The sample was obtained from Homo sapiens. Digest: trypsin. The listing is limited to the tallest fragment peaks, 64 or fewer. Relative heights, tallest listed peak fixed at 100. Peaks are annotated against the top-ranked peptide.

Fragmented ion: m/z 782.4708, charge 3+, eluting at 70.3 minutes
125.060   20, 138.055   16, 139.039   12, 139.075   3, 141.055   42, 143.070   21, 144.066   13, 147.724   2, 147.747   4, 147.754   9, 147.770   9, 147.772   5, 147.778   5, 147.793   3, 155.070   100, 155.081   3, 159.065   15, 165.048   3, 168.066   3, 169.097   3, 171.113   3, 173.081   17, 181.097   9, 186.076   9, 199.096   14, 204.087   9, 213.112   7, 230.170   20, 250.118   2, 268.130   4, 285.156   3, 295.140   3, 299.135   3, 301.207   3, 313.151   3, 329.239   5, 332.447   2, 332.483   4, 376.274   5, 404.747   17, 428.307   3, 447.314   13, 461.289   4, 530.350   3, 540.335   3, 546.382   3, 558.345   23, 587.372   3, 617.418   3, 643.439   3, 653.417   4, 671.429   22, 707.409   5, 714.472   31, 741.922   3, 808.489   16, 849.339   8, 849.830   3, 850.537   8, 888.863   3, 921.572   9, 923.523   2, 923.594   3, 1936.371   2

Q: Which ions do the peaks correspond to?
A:
230.170  cleaved tag
295.140  int PTN-18
301.207  b1
313.151  int PTN
376.274  y1
404.747  b6^2
447.314  y2
461.289  b7^2
530.350  a4
540.335  b4-18
546.382  y3
558.345  b4
617.418  y4
643.439  a5
653.417  b5-18
671.429  b5
707.409  b12-18^2
714.472  y5
808.489  b6
921.572  b7

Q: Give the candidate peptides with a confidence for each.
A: (+229.16)-ALGSLHLPTNPTSLPAVAK(+229.16)
Confidence: near certain, 99%